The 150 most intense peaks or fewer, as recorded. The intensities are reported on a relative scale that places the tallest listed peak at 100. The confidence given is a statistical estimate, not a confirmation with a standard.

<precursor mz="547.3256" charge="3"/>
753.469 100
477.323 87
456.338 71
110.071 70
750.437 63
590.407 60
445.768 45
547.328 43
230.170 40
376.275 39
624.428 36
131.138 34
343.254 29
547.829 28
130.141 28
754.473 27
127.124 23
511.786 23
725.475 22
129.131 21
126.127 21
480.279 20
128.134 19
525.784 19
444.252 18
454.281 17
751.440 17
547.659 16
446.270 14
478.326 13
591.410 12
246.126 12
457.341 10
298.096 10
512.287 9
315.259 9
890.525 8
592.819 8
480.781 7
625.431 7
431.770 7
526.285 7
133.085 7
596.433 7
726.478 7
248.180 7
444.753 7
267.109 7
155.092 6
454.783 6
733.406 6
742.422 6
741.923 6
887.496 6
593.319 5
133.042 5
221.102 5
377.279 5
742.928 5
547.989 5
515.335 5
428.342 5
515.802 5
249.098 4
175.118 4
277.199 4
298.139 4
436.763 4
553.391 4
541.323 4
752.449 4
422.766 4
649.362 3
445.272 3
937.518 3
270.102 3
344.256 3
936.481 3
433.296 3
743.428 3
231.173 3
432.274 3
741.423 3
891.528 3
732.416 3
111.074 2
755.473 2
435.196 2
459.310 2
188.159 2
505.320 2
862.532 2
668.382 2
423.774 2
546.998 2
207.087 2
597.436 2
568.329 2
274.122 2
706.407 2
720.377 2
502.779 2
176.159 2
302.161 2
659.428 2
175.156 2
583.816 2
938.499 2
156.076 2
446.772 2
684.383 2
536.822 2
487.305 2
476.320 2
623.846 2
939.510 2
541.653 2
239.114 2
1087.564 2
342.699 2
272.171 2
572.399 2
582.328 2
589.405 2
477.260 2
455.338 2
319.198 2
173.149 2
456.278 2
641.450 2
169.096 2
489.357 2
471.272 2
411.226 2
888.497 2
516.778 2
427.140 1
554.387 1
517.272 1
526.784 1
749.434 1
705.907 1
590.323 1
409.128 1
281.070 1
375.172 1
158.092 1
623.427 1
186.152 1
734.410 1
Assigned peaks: 376.275 is y1 +K(+229.16), 477.323 is y2 +T, 590.407 is y3 +I, 750.437 is y4 +C(+57.02), 887.496 is y5 +H, 444.252 is y5^2, 592.819 is y8^2 +PAE, 649.362 is y9^2 +L, 343.254 is b1 +(+229.16)-L, 456.338 is b2 +L, 553.391 is b3 +P, 624.428 is b4 +A, 753.469 is b5 +E, 890.525 is b6 +H, 445.768 is b6^2, 525.784 is b7^2 +C(+57.02), 582.328 is b8^2 +I, 459.310 is y2-H2O, 572.399 is y3-H2O, 733.406 is y4-NH3, 583.816 is y8-H2O^2, 436.763 is b6-H2O^2, 516.778 is b7-H2O^2, 623.846 is b9-H2O^2, 315.259 is a1, 428.342 is a2, 596.433 is a4, 725.475 is a5, 862.532 is a6, 541.323 is parent-H2O^3, 547.328 is parent^3, 169.096 is internal PA, 239.114 is internal EH-CO, 246.126 is internal C(+57.02)I-CO, 249.098 is internal EH-H2O, 267.109 is internal EH, 270.102 is internal HC(+57.02)-CO, 274.122 is internal C(+57.02)I, 298.096 is internal HC(+57.02), 298.139 is internal PAE, 375.172 is internal C(+57.02)IT, 409.128 is internal EHC(+57.02)-H2O, 411.226 is internal LPAE, 427.140 is internal EHC(+57.02), 435.196 is internal PAEH, 110.071 is imm. H, 133.042 is imm. C(cam), 230.170 is intact tag, 126.127 is tag reporter, 127.124 is tag reporter, 128.134 is tag reporter, 129.131 is tag reporter, 130.141 is tag reporter, 131.138 is tag reporter, 111.074 is imm. H 13C, 231.173 is intact tag 13C, 344.256 is b1 13C, 377.279 is y1 13C, 444.753 is y5^2 13C, 446.270 is b6^2 13C, 446.772 is b6^2 13C2, 457.341 is b2 13C, 478.326 is y2 13C, 526.285 is b7^2 13C, 526.784 is b7^2 13C2, 541.653 is parent-H2O^3 13C, 547.659 is parent^3 13C, 547.989 is parent^3 13C2, 591.410 is y3 13C, 593.319 is y8^2 13C, 597.436 is a4 13C, 625.431 is b4 13C, 726.478 is a5 13C, 734.410 is y4-NH3 13C, 751.440 is y4 13C, 752.449 is y4 13C2, 754.473 is b5 13C, 755.473 is b5 13C2, 888.497 is y5 13C, 891.528 is b6 13C
Interpretation: (+229.16)-LLPAEHC(+57.02)ITK(+229.16)
Confidence: 99%
Molecular formula: C68[13C]8H128N16[15N]2O19S; Theoretical neutral mass: 1638.9533 Da; Precursor mass error: +1.0 ppm; Backbone bonds with an ion: 9 of 9; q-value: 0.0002; Observed mass: 1638.955 Da; Residues whose order the peaks leave open: none

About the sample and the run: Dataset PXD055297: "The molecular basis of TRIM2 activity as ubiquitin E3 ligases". Species in the dataset: Homo sapiens and Mus musculus. Sample conditions: method: TMT isobaric labelling, high pH reversed-phase fractionation, nanoLC-MS/MS DDA; fraction: fraction 3. Peptides were produced with trypsin as the protease. Fragment ions were generated by HCD.